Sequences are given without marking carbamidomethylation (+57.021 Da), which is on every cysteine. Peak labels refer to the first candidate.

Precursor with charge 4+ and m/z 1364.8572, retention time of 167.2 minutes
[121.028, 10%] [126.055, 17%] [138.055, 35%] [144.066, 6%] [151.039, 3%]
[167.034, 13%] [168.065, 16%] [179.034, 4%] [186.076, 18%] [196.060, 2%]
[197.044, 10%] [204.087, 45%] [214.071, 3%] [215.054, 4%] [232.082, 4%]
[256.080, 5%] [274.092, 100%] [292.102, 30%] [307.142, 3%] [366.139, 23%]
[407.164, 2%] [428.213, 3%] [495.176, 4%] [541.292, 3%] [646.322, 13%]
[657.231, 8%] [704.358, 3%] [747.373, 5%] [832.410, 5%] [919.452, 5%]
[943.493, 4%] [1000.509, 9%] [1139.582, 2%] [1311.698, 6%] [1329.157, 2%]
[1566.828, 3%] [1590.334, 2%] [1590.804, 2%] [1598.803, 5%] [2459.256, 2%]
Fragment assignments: 307.142 y2 +CK, 646.322 y5 +PEI, 747.373 y6 +T, 943.493 y8 +PV, 1000.509 y9 +G, 1311.698 y12 +PTL, 1566.828 y15 +GPT, 1139.582 y22^2, 428.213 b4, 541.292 b5 +L, 704.358 b6 +Y, 832.410 b8 +GA, 919.452 b9 +S, 138.055 ox HexNAc fragment, 144.066 ox HexNAc fragment, 168.065 ox HexNAc-2H2O, 186.076 ox HexNAc-H2O, 204.087 ox HexNAc, 274.092 ox NeuAc-H2O, 292.102 ox NeuAc, 366.139 ox HexHexNAc, 657.231 ox HexHexNAcNeuAc, 1598.803 Y0^2
Top candidate: GIQELYGASPDIDLGTGPTPTLGPVTPEICK plus O-linked sugar of composition HexNAc3Hex3NeuAc4 (+2259.778 Da), site not determined (probable, 90%)
Neutral mass: 5455.400 Da

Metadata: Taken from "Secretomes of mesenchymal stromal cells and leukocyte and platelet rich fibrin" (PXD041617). Taxonomy: Homo sapiens. Sample details: material: L-PRF conditioned medium; extract: conditioned medium, 3 kDa ultrafiltration. The digesting enzyme was trypsin. Instrument used: LTQ Orbitrap Elite. Fragmentation used: HCD.